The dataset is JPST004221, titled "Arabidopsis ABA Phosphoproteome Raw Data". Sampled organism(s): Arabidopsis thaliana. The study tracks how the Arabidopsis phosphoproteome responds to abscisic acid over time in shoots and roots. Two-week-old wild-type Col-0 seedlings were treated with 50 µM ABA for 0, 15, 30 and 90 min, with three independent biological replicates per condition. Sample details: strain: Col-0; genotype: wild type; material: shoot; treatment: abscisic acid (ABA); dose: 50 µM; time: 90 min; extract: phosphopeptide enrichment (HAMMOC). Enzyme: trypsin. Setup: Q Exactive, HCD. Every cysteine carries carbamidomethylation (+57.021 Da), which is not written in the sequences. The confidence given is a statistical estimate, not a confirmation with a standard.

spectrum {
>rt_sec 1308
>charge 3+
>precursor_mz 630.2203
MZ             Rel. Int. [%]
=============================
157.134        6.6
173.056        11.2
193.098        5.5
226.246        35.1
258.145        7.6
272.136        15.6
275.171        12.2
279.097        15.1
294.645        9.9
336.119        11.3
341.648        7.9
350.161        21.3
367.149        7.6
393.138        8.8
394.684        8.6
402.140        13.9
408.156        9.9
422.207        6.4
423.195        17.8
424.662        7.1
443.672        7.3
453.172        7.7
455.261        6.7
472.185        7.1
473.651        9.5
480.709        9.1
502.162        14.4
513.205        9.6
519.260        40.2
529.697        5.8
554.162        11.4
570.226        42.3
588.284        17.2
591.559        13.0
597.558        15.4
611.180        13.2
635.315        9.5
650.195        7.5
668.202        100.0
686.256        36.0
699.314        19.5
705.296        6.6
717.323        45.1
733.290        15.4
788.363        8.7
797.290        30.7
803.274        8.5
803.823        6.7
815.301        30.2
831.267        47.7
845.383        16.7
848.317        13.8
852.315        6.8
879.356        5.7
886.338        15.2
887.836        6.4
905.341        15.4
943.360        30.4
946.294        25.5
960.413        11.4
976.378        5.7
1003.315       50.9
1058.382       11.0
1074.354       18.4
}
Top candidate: RDS[Phospho]DGGYDGAES[Phospho]PM[Oxidation]QK (99%)
Matched intensity: 85%; Cleavages seen: 12 of 15; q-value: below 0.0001
Peak annotations: internal DG = 173.056 | y2-NH3+ = 258.145 | b2+ = 272.136 | y2+ = 275.171 | internal YD = 279.097 | y5-H3PO4++ = 294.645 | internal GYD = 336.119 | b7-H3PO4++ = 367.149 | internal DGGY = 393.138 | y7-H3PO4++ = 394.684 | y6++ = 408.156 | y3+ = 422.207 | y8-H3PO4++ = 423.195 | b8-H3PO4++ = 424.662 | y7++ = 443.672 | b9-H3PO4++ = 453.172 | y4-CH4SO+ = 455.261 | y8++ = 472.185 | b8++ = 473.651 | y9-H3PO4++ = 480.709 | b9++ = 502.162 | b5-H3PO4+ = 513.205 | y4+ = 519.260 | y9++ = 529.697 | b4+ = 554.162 | b6-H3PO4+ = 570.226 | y5-H3PO4+ = 588.284 | precursor-H3PO4+++ = 597.558 | b5+ = 611.180 | b6-H2O+ = 650.195 | b6+ = 668.202 | y5+ = 686.256 | y6-H3PO4+ = 717.323 | b7-H3PO4+ = 733.290 | y7-H3PO4+ = 788.363 | y6-H2O+ = 797.290 | a7+ = 803.274 | y6+ = 815.301 | b7+ = 831.267 | y8-H3PO4+ = 845.383 | b8-H3PO4+ = 848.317 | y8-CH4SO+ = 879.356 | y7+ = 886.338 | b9-H3PO4+ = 905.341 | y8+ = 943.360 | b8+ = 946.294 | y9-H3PO4+ = 960.413 | b10-H3PO4+ = 976.378 | b9+ = 1003.315 | y9+ = 1058.382 | b10+ = 1074.354